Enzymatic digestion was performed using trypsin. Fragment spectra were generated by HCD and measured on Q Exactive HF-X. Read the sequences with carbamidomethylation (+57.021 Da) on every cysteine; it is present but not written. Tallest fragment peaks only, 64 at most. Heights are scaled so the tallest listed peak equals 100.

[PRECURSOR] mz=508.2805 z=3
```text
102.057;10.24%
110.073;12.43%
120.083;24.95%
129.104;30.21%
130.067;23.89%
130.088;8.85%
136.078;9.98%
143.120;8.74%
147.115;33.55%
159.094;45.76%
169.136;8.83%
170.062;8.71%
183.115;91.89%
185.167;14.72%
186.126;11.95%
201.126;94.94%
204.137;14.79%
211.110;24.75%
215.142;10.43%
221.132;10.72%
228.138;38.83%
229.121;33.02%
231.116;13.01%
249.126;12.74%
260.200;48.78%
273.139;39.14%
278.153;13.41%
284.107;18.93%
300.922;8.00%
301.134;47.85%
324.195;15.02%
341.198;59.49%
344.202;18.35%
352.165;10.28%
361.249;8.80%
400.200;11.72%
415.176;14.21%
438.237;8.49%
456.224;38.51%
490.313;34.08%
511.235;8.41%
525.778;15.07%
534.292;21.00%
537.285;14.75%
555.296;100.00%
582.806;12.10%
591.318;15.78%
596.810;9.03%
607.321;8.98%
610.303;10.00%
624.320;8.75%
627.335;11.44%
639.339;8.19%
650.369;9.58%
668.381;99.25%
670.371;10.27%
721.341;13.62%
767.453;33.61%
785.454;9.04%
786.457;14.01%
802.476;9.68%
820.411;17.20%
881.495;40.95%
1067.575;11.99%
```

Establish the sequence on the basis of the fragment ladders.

The precursor is at m/z 508.2805, its charge is 3+, and its neutral mass is 1521.820 Da.

Stepping through the y ions from the C-terminus, beginning from water plus a proton (19.018):
y1 147.115: +128.097 = K
y2 204.137: +57.022 = G
y3 341.198: +137.061 = H
y4 456.224: +115.026 = D
y5 555.296: +99.072 = V
y6 668.381: +113.085 = L/I
y7 767.453: +99.072 = V
y8 881.495: +114.042 = N
y9 1067.575: +186.080 = W
From the last y ion to the intact peptide (MH+): 455.25 = a stretch of undetermined residues

Partial sequence: {455.25}WNVLVDHGK. Any L could be I.

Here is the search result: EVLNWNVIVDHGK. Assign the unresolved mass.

EVLN weighs 455.238, for the gap of 455.25.
Whole peptide: calculated 1521.794 Da, measured 1521.820.

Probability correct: 0.99
Fragment ions:
a1	102.057
Imm-H	110.073
y1-H2O	129.104
y1-NH3	130.088
y1	147.115
Imm-W	159.094
y2-H2O	186.126
a2	201.126
y2	204.137
b2-H2O	211.110
int. LN	228.138
b2	229.121
int. NW-CO	273.139
y5++	278.153
int. NW	301.134
b3-H2O	324.195
y3	341.198
int. VDH	352.165
int. WNV	400.200
int. NWN	415.176
b4-H2O	438.237
y4	456.224
y9-NH3++	525.778
y9++	534.292
y5-H2O	537.285
y5	555.296
y10-NH3++	582.806
y10++	591.318
b5-H2O	624.320
y11-NH3++	639.339
y6-H2O	650.369
y6	668.381
y7	767.453
y8	881.495
y9	1067.575